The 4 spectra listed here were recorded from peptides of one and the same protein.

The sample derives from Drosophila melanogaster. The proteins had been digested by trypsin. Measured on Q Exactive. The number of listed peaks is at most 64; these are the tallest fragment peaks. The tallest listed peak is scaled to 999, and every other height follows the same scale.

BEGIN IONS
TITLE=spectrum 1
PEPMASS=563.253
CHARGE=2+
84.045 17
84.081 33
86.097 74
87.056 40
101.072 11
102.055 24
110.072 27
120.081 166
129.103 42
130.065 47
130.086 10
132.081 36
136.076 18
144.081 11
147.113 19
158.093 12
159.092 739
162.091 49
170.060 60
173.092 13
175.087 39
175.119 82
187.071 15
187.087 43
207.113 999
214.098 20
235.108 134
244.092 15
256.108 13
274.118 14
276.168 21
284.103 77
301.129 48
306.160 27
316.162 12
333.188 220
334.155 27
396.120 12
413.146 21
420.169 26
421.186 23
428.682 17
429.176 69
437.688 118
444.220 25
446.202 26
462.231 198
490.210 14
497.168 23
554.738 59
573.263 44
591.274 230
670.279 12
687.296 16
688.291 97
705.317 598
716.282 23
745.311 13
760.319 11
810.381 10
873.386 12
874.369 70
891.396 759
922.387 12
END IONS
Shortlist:
* SFWNEEGTR, 99%
Labelled peaks: 84.045 immonium E-H2O, 87.056 immonium N, 102.055 immonium E, 120.081 immonium F, 158.093 y_1-NH3, 159.092 immonium W, 175.119 y_1, 187.071 internal EG, 207.113 a_2, 235.108 b_2, 244.092 internal NE, 276.168 y_2, 301.129 internal WN, 306.160 internal FW-CO, 316.162 y_3-NH3, 333.188 y_3, 334.155 internal FW, 421.186 b_3, 437.688 y_7-NH3^2, 444.220 y_4-H2O, 446.202 y_7^2, 462.231 y_4, 554.738 prec-NH3^2, 573.263 y_5-H2O, 591.274 y_5, 688.291 y_6-NH3, 705.317 y_6, 873.386 y_7-H2O, 874.369 y_7-NH3, 891.396 y_7

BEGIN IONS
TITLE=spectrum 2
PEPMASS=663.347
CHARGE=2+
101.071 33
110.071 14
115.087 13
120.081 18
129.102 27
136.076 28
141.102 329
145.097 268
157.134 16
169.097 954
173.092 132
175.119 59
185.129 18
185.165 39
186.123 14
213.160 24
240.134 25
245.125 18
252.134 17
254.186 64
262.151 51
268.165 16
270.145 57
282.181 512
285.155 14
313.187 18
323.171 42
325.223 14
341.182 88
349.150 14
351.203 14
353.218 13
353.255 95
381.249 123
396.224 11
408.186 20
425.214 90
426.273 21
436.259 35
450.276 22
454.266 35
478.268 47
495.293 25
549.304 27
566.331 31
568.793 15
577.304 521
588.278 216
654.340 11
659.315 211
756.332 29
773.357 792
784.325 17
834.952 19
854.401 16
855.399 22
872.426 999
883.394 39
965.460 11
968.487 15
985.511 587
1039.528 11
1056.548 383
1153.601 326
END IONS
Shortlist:
* TAPAIVNAYYSR, 99%
Labelled peaks: 136.076 immonium Y, 141.102 internal AP-CO, 145.097 a_2, 157.134 internal AI-CO, 169.097 internal AP, 173.092 b_2, 175.119 y_1, 185.129 internal AI, 185.165 internal IV-CO, 213.160 internal IV, 240.134 internal APA, 245.125 y_2-NH3, 252.134 b_3-H2O, 262.151 y_2, 270.145 b_3, 282.181 internal PAI, 285.155 internal VNA, 313.187 a_4, 323.171 b_4-H2O, 341.182 b_4, 349.150 internal NAY, 353.218 internal APAI, 381.249 internal PAIV, 408.186 y_3-NH3, 425.214 y_3, 426.273 a_5, 436.259 b_5-H2O, 454.266 b_5, 495.293 internal PAIVN, 566.331 internal PAIVNA, 568.793 y_10-NH3^2, 577.304 y_10^2, 588.278 y_4, 654.340 prec-H2O^2, 659.315 y_5, 756.332 y_6-NH3, 773.357 y_6, 855.399 y_7-NH3, 872.426 y_7, 968.487 y_8-NH3, 985.511 y_8, 1039.528 y_9-NH3, 1056.548 y_9, 1153.601 y_10

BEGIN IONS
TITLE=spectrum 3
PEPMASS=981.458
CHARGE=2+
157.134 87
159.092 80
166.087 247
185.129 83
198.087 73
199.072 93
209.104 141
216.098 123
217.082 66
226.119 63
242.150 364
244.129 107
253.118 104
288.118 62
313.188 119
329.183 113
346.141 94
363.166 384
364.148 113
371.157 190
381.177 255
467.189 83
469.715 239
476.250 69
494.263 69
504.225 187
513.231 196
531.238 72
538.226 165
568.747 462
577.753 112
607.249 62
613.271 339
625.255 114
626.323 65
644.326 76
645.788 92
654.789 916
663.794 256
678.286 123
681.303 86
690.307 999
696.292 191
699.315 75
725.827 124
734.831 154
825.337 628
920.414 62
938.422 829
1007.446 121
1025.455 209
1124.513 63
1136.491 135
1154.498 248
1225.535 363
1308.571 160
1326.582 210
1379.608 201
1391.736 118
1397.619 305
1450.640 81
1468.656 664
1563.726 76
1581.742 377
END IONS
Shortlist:
* HAEEASAEISEATAALQSF, 99%
Labelled peaks: 157.134 internal AL-CO, 166.087 y_1, 185.129 internal AL, 198.087 internal QS-H2O, 199.072 internal SE-H2O, 209.104 b_2, 216.098 internal QS, 217.082 internal SE, 226.119 internal ATA-H2O, 242.150 internal LQ, 244.129 internal ATA, 253.118 y_2, 288.118 internal EAS, 313.188 internal ALQ, 329.183 internal LQS, 363.166 y_3-H2O, 364.148 y_3-NH3, 381.177 y_3, 467.189 b_4, 469.715 b_9^2, 476.250 y_4-H2O, 494.263 y_4, 504.225 b_10-H2O^2, 513.231 b_10^2, 538.226 b_5, 568.747 b_11-H2O^2, 577.753 b_11^2, 607.249 b_6-H2O, 613.271 b_12^2, 625.255 b_6, 654.789 b_13-H2O^2, 663.794 b_13^2, 678.286 b_7-H2O, 690.307 b_14-H2O^2, 696.292 b_7, 699.315 b_14^2, 725.827 b_15-H2O^2, 734.831 b_15^2, 825.337 b_8, 920.414 b_9-H2O, 938.422 b_9, 1007.446 b_10-H2O, 1025.455 b_10, 1136.491 b_11-H2O, 1154.498 b_11, 1225.535 b_12, 1308.571 b_13-H2O, 1326.582 b_13, 1379.608 b_14-H2O, 1397.619 b_14, 1450.640 b_15-H2O, 1468.656 b_15, 1563.726 b_16-H2O, 1581.742 b_16

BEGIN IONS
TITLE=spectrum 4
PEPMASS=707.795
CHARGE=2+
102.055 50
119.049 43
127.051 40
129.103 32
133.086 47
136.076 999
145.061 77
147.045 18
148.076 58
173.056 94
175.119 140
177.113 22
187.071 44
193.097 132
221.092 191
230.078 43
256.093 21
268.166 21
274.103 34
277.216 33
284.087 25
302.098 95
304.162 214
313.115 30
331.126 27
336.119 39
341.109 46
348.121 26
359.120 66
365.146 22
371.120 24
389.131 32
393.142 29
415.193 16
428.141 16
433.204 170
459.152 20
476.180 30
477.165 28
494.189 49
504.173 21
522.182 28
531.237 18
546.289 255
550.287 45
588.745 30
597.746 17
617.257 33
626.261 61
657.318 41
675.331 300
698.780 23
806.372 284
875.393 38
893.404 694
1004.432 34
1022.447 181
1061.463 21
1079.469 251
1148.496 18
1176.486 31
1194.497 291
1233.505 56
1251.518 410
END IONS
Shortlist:
* YGN(deam)GESMELEER, 99%
Labelled peaks: 102.055 immonium E, 136.076 immonium Y, 145.061 internal GN(deam)-CO, 173.056 internal GN(deam), 175.119 y_1, 187.071 internal GE, 193.097 a_2, 221.092 b_2, 230.078 internal GN(deam)G, 256.093 internal GES-H2O, 274.103 internal GES, 284.087 internal N(deam)GE-H2O, 302.098 internal N(deam)GE, 304.162 y_2, 336.119 b_3, 348.121 internal ESM, 359.120 internal GN(deam)GE, 365.146 a_4, 389.131 internal N(deam)GES, 393.142 b_4, 415.193 y_3-H2O, 433.204 y_3, 477.165 internal ESME, 494.189 a_5, 504.173 b_5-H2O, 522.182 b_5, 531.237 y_9-H2O^2, 546.289 y_4, 588.745 y_10-H2O^2, 597.746 y_10^2, 617.257 y_11-H2O^2, 626.261 y_11^2, 657.318 y_5-H2O, 675.331 y_5, 806.372 y_6, 875.393 y_7-H2O, 893.404 y_7, 1004.432 y_8-H2O, 1022.447 y_8, 1061.463 y_9-H2O, 1079.469 y_9, 1176.486 y_10-H2O, 1194.497 y_10, 1233.505 y_11-H2O, 1251.518 y_11

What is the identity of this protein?
Neprilysin-4 (Nep4, Q8T062).

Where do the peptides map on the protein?
YGNGESMELEER (153-164), HAEEASAEISEATAALQSF (230-248), SFWNEEGTR (247-255), TAPAIVNAYYSR (825-836).

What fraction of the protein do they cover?
Of 1040 residues, they cover 50 (5%).